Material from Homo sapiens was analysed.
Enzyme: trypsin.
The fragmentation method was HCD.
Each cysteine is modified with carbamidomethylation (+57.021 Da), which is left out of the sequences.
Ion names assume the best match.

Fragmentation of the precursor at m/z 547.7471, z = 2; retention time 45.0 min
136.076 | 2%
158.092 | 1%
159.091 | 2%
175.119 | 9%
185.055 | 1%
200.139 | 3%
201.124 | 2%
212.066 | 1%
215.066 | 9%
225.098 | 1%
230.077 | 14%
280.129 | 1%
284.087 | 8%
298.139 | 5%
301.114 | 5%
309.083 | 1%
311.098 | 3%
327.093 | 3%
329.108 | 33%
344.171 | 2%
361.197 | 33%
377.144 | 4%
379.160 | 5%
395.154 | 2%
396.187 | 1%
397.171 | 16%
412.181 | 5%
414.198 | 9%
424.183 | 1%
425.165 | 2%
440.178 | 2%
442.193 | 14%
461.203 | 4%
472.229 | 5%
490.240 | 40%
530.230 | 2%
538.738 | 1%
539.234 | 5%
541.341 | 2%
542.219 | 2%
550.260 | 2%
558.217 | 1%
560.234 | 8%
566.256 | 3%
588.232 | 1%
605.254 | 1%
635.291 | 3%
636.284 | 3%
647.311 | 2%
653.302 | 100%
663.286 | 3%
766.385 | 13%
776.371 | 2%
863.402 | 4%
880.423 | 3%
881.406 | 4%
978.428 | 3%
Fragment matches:
mz,ion
136.076,Y immonium
158.092,y1-NH3
159.091,W immonium
175.119,y1
215.066,b2
230.077,int. DN
301.114,a3
311.098,b3-H2O
329.108,b3
344.171,y2-NH3
361.197,y2
414.198,a4
424.183,b4-H2O
425.165,b4-NH3
442.193,b4
472.229,y3-H2O
490.240,y3
538.738,parent-H2O++
539.234,parent-NH3++
588.232,b5-NH3
605.254,b5
635.291,y4-H2O
653.302,y4
766.385,y5
863.402,y6-NH3
880.423,y6
978.428,y7-NH3
ID: [Acetyl]-GDNIYEWR
Assignment confidence: 0.99
Other possibilities: nothing close
Monoisotopic mass: 1093.4829 Da | Error: -2.9 ppm | Explained intensity: 76% | Bond coverage: 6 of 7 | Observed mass: 1093.480 Da | Residues the ladder does not order: G1-D2